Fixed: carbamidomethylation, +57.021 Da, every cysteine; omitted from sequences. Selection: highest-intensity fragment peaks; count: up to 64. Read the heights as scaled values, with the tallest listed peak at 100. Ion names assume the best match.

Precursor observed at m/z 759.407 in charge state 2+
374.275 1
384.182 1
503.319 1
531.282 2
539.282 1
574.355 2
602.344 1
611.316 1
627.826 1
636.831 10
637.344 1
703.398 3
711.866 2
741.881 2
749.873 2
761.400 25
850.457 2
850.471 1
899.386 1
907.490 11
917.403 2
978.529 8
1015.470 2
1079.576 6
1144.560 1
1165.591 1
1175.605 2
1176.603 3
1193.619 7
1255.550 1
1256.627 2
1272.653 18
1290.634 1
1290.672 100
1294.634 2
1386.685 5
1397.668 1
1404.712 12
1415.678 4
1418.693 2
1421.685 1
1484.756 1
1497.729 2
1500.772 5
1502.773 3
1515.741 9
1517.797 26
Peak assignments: 374.28: y3, 503.32: y4, 574.36: y5, 703.40: y6, 850.47: y7, 907.49: y8, 978.53: y9, 1079.58: y10, 1193.62: y11, 1290.67: y12, 1404.71: y13, 611.32: b6, 531.28: y10-H2O 2+, 1175.61: y11-H2O, 1176.60: y11-NH3, 1272.65: y12-H2O, 636.83: y12-H2O 2+, 1517.80: precursor
Top candidate: INPNTAGFEAEVKK [99%]
Mods: none
Chemical formula: C67H108N18O22
Intensity explained: 72%
Cleavages seen: 11 of 13
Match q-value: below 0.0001
Source protein: M penetrans family 1 protein (D1631_02170, A0A3M7TBQ2)
Position in protein: 65-78
Precursor neutral mass: 1516.799 Da
Residues the ladder does not order: V12-K14

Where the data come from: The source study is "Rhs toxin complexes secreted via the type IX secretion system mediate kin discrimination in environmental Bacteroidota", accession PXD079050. Sample organism: Chryseobacterium nematophagum. Experimental condition: material: culture supernatant (secreted proteins); genotype: wild type; time: overnight culture; extract: TCA precipitation. Proteolysis was carried out with trypsin. The data come from timsTOF HT.